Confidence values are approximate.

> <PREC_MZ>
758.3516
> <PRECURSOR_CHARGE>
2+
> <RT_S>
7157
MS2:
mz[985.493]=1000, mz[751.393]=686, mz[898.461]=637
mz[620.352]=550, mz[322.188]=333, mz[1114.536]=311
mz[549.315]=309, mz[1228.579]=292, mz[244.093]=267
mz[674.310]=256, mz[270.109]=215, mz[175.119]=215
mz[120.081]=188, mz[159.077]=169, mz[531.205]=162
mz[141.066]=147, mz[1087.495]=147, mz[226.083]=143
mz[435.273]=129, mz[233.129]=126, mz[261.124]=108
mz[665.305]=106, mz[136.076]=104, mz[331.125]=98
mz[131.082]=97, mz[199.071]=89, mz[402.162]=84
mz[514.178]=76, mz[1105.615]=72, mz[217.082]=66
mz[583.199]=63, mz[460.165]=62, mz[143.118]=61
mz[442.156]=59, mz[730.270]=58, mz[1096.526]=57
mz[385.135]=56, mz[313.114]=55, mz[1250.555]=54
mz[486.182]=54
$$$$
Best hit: ASENESFMANIFR [0.99]
Elemental formula: C65H98N18O22S | Error: +4.1 ppm | Bond coverage: 11 of 12 | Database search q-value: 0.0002 | Residues whose order the peaks leave open: A1-S2
Interpreted peaks:
  120.081 Imm-F
  131.082 a(2)
  141.066 b(2)-H2O
  159.077 b(2)
  175.119 y(1)
  199.071 internal SE-H2O
  217.082 internal SE
  226.083 internal EN-H2O
  244.093 internal EN
  270.109 b(3)-H2O
  313.114 internal SEN-H2O
  322.188 y(2)
  331.125 internal SEN
  385.135 b(4)-NH3
  402.162 b(4)
  435.273 y(3)
  460.165 internal SENE
  514.178 b(5)-NH3
  531.205 b(5)
  549.315 y(4)
  620.352 y(5)
  751.393 y(6)
  898.461 y(7)
  985.493 y(8)
  1096.526 y(9)-H2O
  1114.536 y(9)
  1228.579 y(10)

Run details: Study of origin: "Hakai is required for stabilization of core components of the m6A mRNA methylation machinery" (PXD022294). The sample is from Drosophila melanogaster. Recorded for this sample: strain: S2R+; material: cells; silac mix: Hakai knockdown (heavy) vs lacZ control knockdown (light), forward. Proteolysis was carried out with trypsin. Mass spectrometer Q Exactive Plus, fragmentation HCD.